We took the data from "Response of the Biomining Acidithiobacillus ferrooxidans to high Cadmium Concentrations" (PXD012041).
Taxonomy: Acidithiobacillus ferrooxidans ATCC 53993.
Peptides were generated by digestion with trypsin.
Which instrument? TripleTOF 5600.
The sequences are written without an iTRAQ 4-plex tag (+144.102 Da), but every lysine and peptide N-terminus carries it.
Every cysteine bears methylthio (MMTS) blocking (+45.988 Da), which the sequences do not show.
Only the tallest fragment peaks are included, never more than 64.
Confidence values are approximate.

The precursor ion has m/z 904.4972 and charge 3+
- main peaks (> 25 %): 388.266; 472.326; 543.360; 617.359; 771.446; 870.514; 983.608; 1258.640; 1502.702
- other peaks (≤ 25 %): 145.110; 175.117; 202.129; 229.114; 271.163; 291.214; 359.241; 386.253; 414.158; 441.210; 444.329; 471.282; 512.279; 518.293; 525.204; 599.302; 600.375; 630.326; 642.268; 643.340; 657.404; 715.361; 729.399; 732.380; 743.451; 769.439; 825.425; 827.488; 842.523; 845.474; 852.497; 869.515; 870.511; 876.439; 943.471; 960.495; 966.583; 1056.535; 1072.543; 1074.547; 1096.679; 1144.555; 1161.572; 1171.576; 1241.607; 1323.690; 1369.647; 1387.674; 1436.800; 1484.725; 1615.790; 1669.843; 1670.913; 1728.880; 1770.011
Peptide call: TLIAGGNVLLLDEPSNDLDVETLR
Confidence: 0.99
Runners-up: none in contention
Modifications: only the fixed ones
Chemical formula: C115[13C]3H199N30[15N]O41
Calculated mass: 2710.4511 Da
Mass error: +6.9 ppm
Matched intensity: 74%
Order not fixed by the main ion series: T1-L2, E21-L23
Annotated peaks:
mz,ion
771.446,b7
1258.640,y11
870.514,b8
983.608,b9
617.359,y5
1502.702,y13
472.326,b3
543.360,b4
359.241,b2
845.474,y7
657.404,b6
1161.572,y10
1387.674,y12
1615.790,y14
1074.547,y9
732.380,y6
1096.679,b10
600.375,b5
1369.647,y12-H2O
444.329,a3
960.495,y8
743.451,a7
518.293,y4
842.523,a8
1241.607,y11-NH3
715.361,y6-NH3
145.110,intact tag
175.117,y1
1144.555,y10-NH3
1436.800,b13-NH3
966.583,b9-NH3
1728.880,y15
943.471,y8-NH3
852.497,b8-H2O
642.268,internal-PSNDLD
1056.535,y19^2